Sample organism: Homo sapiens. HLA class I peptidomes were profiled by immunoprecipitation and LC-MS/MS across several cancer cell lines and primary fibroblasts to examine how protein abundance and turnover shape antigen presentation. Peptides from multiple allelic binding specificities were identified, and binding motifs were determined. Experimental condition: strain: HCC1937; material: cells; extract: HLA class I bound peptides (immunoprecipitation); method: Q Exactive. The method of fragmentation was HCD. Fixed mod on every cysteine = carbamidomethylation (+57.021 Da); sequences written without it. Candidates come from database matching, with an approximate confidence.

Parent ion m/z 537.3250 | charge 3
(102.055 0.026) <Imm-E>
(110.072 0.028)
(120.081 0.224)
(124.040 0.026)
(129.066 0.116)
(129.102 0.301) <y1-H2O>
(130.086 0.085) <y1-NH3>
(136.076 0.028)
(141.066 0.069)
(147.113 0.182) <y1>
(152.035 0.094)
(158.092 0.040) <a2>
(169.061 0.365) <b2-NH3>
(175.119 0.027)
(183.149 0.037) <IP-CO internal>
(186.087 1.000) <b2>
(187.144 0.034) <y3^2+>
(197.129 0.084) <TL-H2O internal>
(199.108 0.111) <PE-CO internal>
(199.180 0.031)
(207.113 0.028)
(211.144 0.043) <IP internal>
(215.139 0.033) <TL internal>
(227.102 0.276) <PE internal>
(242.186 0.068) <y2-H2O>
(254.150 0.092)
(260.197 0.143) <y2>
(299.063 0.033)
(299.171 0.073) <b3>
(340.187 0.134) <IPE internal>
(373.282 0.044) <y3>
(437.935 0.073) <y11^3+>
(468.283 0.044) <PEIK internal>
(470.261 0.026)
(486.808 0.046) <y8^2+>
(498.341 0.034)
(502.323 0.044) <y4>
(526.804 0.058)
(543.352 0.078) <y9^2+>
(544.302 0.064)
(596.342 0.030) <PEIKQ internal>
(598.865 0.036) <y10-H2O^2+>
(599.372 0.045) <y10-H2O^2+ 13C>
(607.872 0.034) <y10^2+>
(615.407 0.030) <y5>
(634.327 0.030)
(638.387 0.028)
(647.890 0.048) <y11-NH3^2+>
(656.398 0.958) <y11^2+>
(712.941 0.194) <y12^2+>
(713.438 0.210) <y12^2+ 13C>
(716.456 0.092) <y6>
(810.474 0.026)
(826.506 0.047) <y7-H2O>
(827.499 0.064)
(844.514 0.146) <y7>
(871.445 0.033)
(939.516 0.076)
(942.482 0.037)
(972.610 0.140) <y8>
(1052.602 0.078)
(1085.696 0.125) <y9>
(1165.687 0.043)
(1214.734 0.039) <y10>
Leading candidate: GQIPEIKQTLEILK [99%]
Molecular formula: C73H128N18O22 | Precursor error: +5.0 ppm | Bonds covered: 12 of 13 | From protein: Prefoldin subunit 3 (VBP1, P61758) | Protein positions: 76-89 | Species: Homo sapiens | Measured neutral mass: 1608.953 Da